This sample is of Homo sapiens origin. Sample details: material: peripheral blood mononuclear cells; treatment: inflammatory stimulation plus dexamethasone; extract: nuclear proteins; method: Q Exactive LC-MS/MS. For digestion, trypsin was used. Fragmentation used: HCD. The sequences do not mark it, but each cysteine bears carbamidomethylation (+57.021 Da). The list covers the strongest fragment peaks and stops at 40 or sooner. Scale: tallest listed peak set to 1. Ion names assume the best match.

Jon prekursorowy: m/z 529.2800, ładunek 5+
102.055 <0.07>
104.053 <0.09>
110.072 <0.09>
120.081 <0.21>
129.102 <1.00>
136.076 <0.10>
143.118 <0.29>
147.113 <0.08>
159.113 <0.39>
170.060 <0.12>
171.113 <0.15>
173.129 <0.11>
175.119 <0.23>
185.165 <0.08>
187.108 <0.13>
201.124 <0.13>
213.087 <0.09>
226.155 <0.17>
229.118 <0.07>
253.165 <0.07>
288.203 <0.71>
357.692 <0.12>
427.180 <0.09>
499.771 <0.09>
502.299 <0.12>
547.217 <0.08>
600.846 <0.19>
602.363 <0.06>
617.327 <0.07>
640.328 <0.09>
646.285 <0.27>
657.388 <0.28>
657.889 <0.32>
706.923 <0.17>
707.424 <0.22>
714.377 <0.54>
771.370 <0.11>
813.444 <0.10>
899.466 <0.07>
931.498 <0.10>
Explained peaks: 175.119 y1, 288.203 y2, 502.299 y4, 617.327 y5, 714.377 y6, 357.692 y6++, 813.444 y7, 646.285 b6, 427.180 internal PDVD, 640.328 internal PKVEGE, 102.055 E immonium, 104.053 M immonium
Proposed peptide: VKGDMDVSVPKVEGEMKVPDVDIR - fairly confident, 90%
Modifications: none
Chemical formula: C113H192N30O38S2
Error: +6.8 ppm
Bonds covered: 7 of 23
Protein: Neuroblast differentiation-associated protein AHNAK (AHNAK, Q09666)
Location: 2198-2221
Protein's organism: Homo sapiens
Observed mass: 2641.364 Da
Stretches of unproven order: V1-D6, V7-K17, V21-D22